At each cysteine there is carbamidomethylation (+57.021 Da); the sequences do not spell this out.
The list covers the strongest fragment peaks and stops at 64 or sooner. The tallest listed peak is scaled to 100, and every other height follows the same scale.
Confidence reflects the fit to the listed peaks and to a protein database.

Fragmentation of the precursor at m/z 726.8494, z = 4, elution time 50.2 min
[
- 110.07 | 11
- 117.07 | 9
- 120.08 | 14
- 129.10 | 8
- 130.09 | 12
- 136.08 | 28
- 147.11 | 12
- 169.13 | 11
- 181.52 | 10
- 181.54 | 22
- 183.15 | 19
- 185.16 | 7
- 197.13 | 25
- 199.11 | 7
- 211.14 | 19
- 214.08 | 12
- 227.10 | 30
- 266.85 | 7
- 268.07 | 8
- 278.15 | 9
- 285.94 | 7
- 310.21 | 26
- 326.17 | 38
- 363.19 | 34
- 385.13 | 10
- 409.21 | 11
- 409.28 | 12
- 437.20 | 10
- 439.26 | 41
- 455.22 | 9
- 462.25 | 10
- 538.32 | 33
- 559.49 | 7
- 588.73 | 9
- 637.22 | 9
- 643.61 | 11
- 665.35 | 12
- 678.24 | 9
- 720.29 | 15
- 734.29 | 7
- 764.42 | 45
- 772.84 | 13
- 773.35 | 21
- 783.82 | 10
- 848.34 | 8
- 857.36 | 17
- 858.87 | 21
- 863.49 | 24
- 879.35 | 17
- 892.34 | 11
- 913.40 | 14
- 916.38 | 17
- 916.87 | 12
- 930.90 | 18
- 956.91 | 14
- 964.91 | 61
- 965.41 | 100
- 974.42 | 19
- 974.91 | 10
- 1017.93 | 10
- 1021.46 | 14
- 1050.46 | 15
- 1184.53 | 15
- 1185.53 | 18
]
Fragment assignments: y1 +K = 147.11, y3 +SE = 363.19, y4 +V = 462.25, y7 +CQY = 913.40, y8 +H = 1050.46, y12^2 = 772.84, y14^2 +GD = 858.87, y15^2 +D = 916.38, y16^2 +P = 964.91, y16^3 = 643.61, y17^2 +L = 1021.46, b2 +VP = 197.13, b3 +I = 310.21, b4 +V = 409.28, b5 +E = 538.32, b7 +PE = 764.42, b8 +V = 863.49, y1-H2O = 129.10, y1-NH3 = 130.09, a2 = 169.13, internal-VEP = 326.17, internal-PDGD = 385.13, internal-PIVE = 439.26, internal-PDGDHD = 637.22, internal-PIVEPE = 665.35, H immonium = 110.07, Y immonium = 136.08, y12^2 isotope = 773.35, y16^2 isotope = 965.41
Proposed peptides:
  VPIVEPEVLPDGDHDLEHCQYVSEK (confidence 99%)
Chemical formula: C127H194N32O44S
Calculated monoisotopic mass: 2903.3647 Da
Error: +1.3 ppm
Matched intensity: 61%
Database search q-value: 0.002
Protein match: Fructose-bisphosphate aldolase B (Aldob, Q91Y97)
Measured neutral mass: 2903.368 Da

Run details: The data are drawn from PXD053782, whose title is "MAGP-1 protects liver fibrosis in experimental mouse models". Organism: Mus musculus. Conditions of this sample: material: liver extracellular matrix scaffold; genotype: wild type (Mfap2+/+ littermate); treatment: carbon tetrachloride (CCl4) injection; time: 8 weeks of CCl4; extract: decellularized insoluble matrix, in-solution digest. Digestion protease: trypsin. Mass spectrometer: LTQ Orbitrap Elite. Fragmentation method: HCD.